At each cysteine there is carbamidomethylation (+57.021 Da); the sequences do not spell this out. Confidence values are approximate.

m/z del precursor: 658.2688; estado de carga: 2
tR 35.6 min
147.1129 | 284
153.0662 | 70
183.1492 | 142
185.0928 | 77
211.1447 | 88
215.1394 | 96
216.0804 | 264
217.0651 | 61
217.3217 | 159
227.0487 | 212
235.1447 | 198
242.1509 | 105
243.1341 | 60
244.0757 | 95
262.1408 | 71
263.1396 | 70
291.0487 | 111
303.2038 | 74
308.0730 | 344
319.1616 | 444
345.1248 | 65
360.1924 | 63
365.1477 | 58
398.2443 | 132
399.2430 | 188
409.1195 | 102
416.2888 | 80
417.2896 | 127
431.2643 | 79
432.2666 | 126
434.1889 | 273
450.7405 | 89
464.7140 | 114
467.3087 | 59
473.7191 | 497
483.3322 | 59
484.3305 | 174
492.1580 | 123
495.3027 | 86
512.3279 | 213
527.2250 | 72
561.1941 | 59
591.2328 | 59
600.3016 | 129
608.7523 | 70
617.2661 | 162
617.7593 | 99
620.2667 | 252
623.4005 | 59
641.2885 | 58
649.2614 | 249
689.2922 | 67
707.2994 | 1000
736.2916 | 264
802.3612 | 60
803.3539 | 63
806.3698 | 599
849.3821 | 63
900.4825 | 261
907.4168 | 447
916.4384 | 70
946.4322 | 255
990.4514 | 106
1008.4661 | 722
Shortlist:
#1 CM[Oxidation]TTVSWDGDK (confidence 0.99)
Mods: oxidation on M2
Molecular formula: C53H82N14O21S2
Monoisotopic mass: 1314.5220 Da
Precursor mass error: +0.8 ppm
Matched intensity: 48%
Cleavages seen: 9 of 10
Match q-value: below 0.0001
Order not fixed by the main ion series: C1-M2
Peak annotations: y_6 at 707.2994, y_9 at 1008.4661, y_7 at 806.3698, y_8 at 907.4168, y_3 at 319.1616, b_2 at 308.0730, y_1 at 147.1129, y_4 at 434.1889, y_5 at 620.2667, prec-H2O(2+) at 649.2614, b_4-H2O at 492.1580, y_9-H2O at 990.4514, b_3 at 409.1195, b_2-CH4SO at 244.0757, y_2 at 262.1408, y_6-H2O at 689.2922, b_3-CH4SO at 345.1248, b_5-H2O at 591.2328

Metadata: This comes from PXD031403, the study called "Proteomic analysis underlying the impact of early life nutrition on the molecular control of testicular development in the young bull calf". The sample was prepared from Bos taurus. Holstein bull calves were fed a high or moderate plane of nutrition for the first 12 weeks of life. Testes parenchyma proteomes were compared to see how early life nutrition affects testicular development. Sample conditions: material: testes parenchyma. Enzyme used for proteolysis: trypsin. Fragment spectra were generated by HCD and measured on Q Exactive.